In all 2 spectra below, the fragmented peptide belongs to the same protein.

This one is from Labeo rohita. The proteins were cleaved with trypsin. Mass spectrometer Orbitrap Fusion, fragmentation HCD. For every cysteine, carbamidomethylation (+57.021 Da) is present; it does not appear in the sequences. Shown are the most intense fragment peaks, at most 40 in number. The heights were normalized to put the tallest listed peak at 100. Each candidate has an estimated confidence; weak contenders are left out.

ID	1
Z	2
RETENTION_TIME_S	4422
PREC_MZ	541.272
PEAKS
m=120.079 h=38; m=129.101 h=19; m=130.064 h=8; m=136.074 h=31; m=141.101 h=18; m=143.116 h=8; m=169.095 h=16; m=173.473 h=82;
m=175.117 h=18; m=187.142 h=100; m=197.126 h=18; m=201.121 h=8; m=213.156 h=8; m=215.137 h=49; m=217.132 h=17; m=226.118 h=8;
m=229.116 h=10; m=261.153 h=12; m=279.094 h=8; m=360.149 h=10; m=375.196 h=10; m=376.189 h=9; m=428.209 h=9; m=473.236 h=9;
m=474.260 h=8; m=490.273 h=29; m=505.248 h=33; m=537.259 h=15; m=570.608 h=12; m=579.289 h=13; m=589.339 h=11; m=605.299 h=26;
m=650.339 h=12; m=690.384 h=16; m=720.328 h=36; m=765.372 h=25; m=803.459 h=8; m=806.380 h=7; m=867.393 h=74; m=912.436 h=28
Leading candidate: TLFDMVAER
Conf.: confident, 99%
Alternatives: -
What each peak is: imm F 120.079 | y1 175.117 | a2 187.142 | b2-H2O 197.126 | b2 215.137 | y3 375.196 | y4 474.260 | y5 605.299 | y6 720.328 | y7 867.393

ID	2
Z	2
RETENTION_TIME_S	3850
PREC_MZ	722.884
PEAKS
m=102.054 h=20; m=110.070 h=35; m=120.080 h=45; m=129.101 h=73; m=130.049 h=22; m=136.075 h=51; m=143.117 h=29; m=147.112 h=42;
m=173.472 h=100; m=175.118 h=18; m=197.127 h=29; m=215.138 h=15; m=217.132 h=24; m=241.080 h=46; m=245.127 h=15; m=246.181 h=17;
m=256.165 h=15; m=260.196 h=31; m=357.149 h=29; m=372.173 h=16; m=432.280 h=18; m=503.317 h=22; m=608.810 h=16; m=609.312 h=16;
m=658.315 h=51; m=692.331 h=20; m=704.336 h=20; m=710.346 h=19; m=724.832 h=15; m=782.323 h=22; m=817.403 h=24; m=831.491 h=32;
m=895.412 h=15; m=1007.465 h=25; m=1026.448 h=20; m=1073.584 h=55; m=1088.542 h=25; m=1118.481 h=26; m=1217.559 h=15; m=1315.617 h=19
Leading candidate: [Acetyl]-SEINQTQVASVVK
Conf.: confident, 99%
Alternatives: -
What each peak is: a1 102.054 | y1-H2O 129.101 | b1 130.049 | y1 147.112 | b2-H2O 241.080 | y2 246.181 | b3 372.173 | y4 432.280 | y5 503.317 | y8 831.491 | y10 1073.584

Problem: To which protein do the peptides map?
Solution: Cytosolic 5'-nucleotidase 1B (H4Q32_014522, A0ABQ8LM97).

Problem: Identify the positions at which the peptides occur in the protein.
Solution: SEINQTQVASVVK (2-14), TLFDMVAER (56-64).

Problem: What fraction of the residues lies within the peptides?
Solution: 6% coverage, from 22 of 364 residues.